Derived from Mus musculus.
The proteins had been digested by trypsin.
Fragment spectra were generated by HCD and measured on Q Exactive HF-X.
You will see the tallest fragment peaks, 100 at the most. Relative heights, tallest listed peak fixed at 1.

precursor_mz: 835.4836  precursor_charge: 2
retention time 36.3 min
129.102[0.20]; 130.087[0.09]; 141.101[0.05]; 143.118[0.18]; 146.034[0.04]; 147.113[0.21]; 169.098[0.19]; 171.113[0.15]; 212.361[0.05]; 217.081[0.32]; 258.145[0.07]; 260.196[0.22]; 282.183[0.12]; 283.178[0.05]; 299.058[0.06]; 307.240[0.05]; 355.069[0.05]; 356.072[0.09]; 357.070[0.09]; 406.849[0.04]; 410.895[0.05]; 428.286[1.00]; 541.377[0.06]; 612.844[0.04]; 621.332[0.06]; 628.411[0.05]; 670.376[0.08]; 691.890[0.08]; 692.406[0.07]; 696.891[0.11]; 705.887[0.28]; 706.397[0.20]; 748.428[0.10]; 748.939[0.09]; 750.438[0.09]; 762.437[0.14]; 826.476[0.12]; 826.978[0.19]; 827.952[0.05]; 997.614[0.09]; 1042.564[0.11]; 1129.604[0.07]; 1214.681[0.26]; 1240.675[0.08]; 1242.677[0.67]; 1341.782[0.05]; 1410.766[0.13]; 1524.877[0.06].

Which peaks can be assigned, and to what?
428.286 is y4, 1242.677 is b13, 705.887 is b15 2+, 1214.681 is a13, 260.196 is y2, 147.113 is y1, 129.102 is y1-H2O, 826.978 is prec-NH3 2+, 169.098 is PA internal, 143.118 is a2, 171.113 is b2, 762.437 is b16 2+, 1410.766 is b15, 826.476 is prec-H2O 2+, 282.183 is LPA internal, 1042.564 is b11, 696.891 is b15-H2O 2+, 750.438 is y15 2+, 130.087 is y1-NH3, 997.614 is y10, 670.376 is b14 2+, 258.145 is b3, 1129.604 is b12, 541.377 is y5, 1341.782 is y13, 141.101 is PA-CO internal, 628.411 is y6, 612.844 is b13-H2O 2+

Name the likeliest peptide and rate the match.
AVSASKERGGVSLPALK
Chance of being right: 0.99

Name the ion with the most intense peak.
The ion y4 gives the peak at m/z 428.286; it corresponds to the last 4 residues (PALK), charge 1+.

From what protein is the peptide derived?
Histone H1.5 (H1-5, P43276), residues 47 to 63; the same sequence is also encoded elsewhere (other genes: 1).